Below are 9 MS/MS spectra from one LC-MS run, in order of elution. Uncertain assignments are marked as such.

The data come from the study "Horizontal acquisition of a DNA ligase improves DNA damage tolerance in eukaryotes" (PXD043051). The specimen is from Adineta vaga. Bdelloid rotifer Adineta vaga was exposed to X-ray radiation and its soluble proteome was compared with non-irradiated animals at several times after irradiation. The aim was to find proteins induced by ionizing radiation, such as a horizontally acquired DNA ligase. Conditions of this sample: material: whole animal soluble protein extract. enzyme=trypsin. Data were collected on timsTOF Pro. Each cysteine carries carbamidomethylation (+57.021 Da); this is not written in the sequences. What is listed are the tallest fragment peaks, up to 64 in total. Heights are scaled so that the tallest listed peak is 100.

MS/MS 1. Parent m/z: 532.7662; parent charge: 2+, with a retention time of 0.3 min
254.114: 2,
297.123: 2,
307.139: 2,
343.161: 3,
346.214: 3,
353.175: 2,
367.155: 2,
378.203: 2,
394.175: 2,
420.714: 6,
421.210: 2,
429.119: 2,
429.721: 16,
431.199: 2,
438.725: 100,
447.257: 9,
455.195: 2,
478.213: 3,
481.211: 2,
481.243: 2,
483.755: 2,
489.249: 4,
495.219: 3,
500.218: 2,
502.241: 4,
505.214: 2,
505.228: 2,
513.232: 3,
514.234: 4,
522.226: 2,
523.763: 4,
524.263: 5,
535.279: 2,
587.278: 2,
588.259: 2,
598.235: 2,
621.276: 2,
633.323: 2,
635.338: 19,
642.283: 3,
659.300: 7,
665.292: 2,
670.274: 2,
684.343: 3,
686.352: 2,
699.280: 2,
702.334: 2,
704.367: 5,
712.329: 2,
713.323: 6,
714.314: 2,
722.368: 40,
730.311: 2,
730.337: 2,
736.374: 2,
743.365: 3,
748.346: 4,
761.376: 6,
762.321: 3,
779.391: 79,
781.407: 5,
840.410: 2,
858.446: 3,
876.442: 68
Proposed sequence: STPGSTSTQAK (confidence 0.98)
Calculated mass: 1063.5146 Da
Matched intensity: 74%
Bonds covered: 6 of 10
Precursor neutral mass: 1063.518 Da
What each peak is: 343.161 = b4 | 353.175 = y7-NH3^2+ | 429.721 = y9-H2O^2+ | 438.725 = y9^2+ | 447.257 = y4 | 489.249 = y10^2+ | 513.232 = b6-H2O | 523.763 = precursor-H2O^2+ | 524.263 = precursor-H2O^2+ M+1 | 635.338 = y6 | 722.368 = y7 | 761.376 = y8-H2O | 779.391 = y8 | 876.442 = y9

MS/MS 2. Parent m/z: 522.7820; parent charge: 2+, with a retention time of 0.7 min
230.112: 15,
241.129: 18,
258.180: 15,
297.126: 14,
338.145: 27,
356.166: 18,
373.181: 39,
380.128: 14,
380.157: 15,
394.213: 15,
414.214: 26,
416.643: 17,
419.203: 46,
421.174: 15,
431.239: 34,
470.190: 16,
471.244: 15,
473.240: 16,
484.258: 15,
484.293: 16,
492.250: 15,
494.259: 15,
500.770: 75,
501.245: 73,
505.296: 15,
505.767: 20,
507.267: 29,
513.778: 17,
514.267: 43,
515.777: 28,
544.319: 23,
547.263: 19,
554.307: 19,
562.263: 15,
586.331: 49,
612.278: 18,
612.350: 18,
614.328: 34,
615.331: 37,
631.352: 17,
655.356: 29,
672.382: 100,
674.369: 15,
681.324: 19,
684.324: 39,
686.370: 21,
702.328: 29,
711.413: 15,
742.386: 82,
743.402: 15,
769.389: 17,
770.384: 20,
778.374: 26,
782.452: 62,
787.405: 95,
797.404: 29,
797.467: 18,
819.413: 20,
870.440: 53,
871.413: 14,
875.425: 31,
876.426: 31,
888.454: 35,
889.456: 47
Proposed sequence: TRDQLQQR (confidence 0.90)
Calculated mass: 1043.5472 Da
Matched intensity: 42%
Bonds covered: 6 of 7
Precursor neutral mass: 1043.549 Da
What each peak is: 241.129 = b2-NH3 | 373.181 = b3 | 394.213 = y6^2+ | 414.214 = y3-NH3 | 431.239 = y3 | 501.245 = b4 | 513.778 = precursor-H2O^2+ | 514.267 = precursor-NH3^2+ | 544.319 = y4 | 586.331 = a5 | 614.328 = b5 | 655.356 = y5-NH3 | 672.382 = y5 | 742.386 = b6 | 769.389 = y6-H2O | 770.384 = y6-NH3 | 787.405 = y6 | 870.440 = b7

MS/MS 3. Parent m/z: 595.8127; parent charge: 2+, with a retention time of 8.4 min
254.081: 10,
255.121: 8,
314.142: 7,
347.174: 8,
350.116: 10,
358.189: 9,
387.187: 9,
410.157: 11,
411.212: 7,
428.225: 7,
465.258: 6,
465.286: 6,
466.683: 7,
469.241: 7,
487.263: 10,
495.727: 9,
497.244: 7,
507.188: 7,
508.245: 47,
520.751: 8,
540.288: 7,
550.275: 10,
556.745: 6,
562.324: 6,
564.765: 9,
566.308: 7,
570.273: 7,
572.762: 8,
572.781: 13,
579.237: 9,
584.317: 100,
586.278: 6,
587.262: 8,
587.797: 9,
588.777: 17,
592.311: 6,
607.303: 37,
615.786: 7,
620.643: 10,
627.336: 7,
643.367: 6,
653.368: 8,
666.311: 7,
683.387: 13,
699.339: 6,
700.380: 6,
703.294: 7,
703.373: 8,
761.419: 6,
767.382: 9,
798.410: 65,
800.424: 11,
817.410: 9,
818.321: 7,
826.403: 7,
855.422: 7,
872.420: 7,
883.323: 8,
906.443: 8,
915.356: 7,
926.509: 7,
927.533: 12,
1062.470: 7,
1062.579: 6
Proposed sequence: TYKDVPPNTR (confidence 0.90)
Calculated mass: 1189.6091 Da
Matched intensity: 39%
Bonds covered: 5 of 9
Precursor neutral mass: 1189.611 Da
What each peak is: 487.263 = y4 | 508.245 = b4 | 566.308 = y5-H2O | 584.317 = y5 | 607.303 = b5 | 683.387 = y6 | 798.410 = y7 | 926.509 = y8

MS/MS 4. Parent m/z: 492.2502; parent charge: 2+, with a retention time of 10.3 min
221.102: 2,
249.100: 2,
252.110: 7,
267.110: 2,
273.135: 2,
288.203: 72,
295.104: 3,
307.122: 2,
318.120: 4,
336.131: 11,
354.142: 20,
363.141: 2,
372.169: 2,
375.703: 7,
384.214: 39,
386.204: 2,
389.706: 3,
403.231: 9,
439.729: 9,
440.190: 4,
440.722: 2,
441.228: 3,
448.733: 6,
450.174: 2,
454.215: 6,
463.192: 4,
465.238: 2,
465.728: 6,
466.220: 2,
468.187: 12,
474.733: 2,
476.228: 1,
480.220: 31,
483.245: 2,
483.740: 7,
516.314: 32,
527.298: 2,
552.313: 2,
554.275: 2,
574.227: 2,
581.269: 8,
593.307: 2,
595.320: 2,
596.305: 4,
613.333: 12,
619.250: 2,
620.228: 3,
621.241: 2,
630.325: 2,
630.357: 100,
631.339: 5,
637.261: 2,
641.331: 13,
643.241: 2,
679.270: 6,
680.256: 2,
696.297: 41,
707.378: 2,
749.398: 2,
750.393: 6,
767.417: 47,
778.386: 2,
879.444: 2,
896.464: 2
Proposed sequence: SEHNLDLR (confidence 0.95)
Calculated mass: 982.4832 Da
Matched intensity: 83%
Bonds covered: 6 of 7
Precursor neutral mass: 982.486 Da
What each peak is: 249.100 = int. EH-H2O | 252.110 = int. HN | 267.110 = int. EH | 288.203 = y2 | 336.131 = b3-H2O | 354.142 = b3 | 375.703 = y6-NH3^2+ | 384.214 = y6^2+ | 386.204 = y3-NH3 | 403.231 = y3 | 439.729 = y7-H2O^2+ | 440.190 = a4 | 448.733 = y7^2+ | 450.174 = b4-H2O | 468.187 = b4 | 480.220 = int. HNLD | 483.245 = precursor-H2O^2+ | 483.740 = precursor-NH3^2+ | 516.314 = y4 | 581.269 = b5 | 613.333 = y5-NH3 | 630.357 = y5 | 679.270 = b6-NH3 | 696.297 = b6 | 750.393 = y6-NH3 | 767.417 = y6 | 896.464 = y7

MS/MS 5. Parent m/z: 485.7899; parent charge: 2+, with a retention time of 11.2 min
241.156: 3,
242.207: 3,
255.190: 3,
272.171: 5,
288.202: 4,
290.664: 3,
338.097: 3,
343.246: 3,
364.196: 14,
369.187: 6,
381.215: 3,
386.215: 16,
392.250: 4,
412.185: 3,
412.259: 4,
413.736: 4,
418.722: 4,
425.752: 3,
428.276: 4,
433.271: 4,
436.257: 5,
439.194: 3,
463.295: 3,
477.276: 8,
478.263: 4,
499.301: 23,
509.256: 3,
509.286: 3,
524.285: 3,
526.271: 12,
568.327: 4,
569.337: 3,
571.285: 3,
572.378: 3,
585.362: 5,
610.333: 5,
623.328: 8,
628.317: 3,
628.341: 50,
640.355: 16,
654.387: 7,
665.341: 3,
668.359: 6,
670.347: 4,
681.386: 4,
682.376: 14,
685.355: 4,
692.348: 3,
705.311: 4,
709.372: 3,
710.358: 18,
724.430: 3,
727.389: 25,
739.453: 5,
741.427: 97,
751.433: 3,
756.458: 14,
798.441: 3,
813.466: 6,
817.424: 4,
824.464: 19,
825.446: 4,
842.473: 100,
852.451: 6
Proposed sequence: KTLEINPR (confidence 0.98)
Calculated mass: 969.5607 Da
Matched intensity: 56%
Bonds covered: 6 of 7
Precursor neutral mass: 969.565 Da
What each peak is: 272.171 = y2 | 369.187 = y3-NH3 | 386.215 = y3 | 477.276 = precursor-NH3^2+ | 499.301 = y4 | 585.362 = b5 | 610.333 = y5-H2O | 628.341 = y5 | 682.376 = b6-NH3 | 741.427 = y6 | 824.464 = y7-H2O | 825.446 = y7-NH3 | 842.473 = y7

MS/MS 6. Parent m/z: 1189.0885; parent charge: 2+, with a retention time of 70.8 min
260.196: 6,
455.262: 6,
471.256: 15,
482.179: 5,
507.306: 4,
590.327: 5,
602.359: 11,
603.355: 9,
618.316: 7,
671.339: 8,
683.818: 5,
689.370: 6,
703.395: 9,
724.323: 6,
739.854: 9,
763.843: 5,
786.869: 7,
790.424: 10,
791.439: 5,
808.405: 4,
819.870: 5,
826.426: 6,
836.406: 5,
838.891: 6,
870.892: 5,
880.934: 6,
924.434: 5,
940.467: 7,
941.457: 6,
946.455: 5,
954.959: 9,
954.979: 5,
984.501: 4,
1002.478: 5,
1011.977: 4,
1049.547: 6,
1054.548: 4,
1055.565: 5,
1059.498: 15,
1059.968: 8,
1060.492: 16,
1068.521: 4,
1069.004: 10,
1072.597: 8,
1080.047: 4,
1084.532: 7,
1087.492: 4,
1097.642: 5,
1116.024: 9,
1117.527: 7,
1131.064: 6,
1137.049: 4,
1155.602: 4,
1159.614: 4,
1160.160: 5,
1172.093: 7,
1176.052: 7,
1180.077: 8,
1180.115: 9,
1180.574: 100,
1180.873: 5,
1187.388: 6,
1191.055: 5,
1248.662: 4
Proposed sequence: QLTQFAHNITCCLSTGGLDLK (confidence 0.90)
Calculated mass: 2376.1566 Da
Matched intensity: 46%
Bonds covered: 11 of 20
Precursor neutral mass: 2376.162 Da
What each peak is: 260.196 = y2 | 471.256 = b4 | 590.327 = a5 | 602.359 = y6 | 618.316 = b5 | 671.339 = b6-H2O | 689.370 = b6 | 703.395 = y7 | 790.424 = y8 | 808.405 = b7-H2O | 826.426 = b7 | 836.406 = y15-NH3^2+ | 940.467 = b8 | 1059.498 = b19^2+ | 1068.521 = y19^2+ | 1116.024 = b20^2+ | 1180.077 = precursor-H2O^2+ | 1180.574 = precursor-NH3^2+

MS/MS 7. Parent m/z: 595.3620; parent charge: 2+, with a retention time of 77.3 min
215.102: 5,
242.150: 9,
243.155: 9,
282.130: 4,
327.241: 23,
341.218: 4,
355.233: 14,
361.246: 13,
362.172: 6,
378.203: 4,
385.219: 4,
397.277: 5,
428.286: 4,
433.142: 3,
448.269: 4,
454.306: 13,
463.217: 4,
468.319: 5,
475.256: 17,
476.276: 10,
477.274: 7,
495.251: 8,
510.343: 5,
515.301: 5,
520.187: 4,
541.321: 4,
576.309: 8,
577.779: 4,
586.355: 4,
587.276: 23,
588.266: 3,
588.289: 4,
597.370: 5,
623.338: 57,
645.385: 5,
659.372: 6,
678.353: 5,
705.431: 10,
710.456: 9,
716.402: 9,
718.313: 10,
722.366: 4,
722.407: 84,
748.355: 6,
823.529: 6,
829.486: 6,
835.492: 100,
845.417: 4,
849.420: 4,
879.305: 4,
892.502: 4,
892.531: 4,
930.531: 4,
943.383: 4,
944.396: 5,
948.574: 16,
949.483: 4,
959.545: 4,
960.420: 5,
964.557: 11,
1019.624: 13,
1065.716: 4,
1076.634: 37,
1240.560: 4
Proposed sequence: IGAIIVFDITK (confidence 0.99)
Calculated mass: 1188.7118 Da
Matched intensity: 60%
Bonds covered: 8 of 10
Precursor neutral mass: 1188.709 Da
What each peak is: 242.150 = b3 | 327.241 = a4 | 355.233 = b4 | 361.246 = y3 | 362.172 = int. VFD | 468.319 = b5 | 475.256 = int. IVFD | 476.276 = y4 | 586.355 = precursor-H2O^2+ | 623.338 = y5 | 722.407 = y6 | 829.486 = b8 | 835.492 = y7 | 948.574 = y8 | 1019.624 = y9 | 1076.634 = y10

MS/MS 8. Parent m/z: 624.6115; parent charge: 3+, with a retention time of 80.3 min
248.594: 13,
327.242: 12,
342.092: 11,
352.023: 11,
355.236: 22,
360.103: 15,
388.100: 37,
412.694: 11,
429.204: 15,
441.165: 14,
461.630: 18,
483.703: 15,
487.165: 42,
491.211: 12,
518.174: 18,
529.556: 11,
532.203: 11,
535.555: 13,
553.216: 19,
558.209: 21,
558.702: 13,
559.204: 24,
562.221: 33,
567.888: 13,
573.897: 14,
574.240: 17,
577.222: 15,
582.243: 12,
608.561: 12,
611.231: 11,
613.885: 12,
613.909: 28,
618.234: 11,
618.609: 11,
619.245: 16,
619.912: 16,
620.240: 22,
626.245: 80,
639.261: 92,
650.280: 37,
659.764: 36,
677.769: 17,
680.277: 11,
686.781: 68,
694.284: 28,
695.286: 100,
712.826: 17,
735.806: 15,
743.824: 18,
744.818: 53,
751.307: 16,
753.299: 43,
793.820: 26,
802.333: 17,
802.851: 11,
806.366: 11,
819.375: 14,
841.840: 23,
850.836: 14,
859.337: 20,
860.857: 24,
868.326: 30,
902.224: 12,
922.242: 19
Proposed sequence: no confident match
Precursor neutral mass: 1870.813 Da

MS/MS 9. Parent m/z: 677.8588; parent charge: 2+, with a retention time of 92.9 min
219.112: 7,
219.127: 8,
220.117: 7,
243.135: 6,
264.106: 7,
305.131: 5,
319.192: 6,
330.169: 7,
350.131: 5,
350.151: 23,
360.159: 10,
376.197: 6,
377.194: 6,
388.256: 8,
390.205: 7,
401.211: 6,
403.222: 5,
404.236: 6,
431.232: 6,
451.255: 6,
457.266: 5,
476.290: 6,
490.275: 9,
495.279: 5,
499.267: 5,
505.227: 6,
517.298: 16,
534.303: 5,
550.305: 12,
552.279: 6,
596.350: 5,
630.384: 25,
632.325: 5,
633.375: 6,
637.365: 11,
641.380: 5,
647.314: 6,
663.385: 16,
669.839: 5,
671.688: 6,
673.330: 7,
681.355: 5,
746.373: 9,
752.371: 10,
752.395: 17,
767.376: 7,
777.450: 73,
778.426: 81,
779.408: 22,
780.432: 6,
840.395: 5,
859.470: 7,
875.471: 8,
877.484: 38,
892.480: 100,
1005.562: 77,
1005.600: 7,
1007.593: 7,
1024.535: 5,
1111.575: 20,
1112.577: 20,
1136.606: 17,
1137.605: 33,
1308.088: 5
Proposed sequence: unidentified
Precursor neutral mass: 1353.703 Da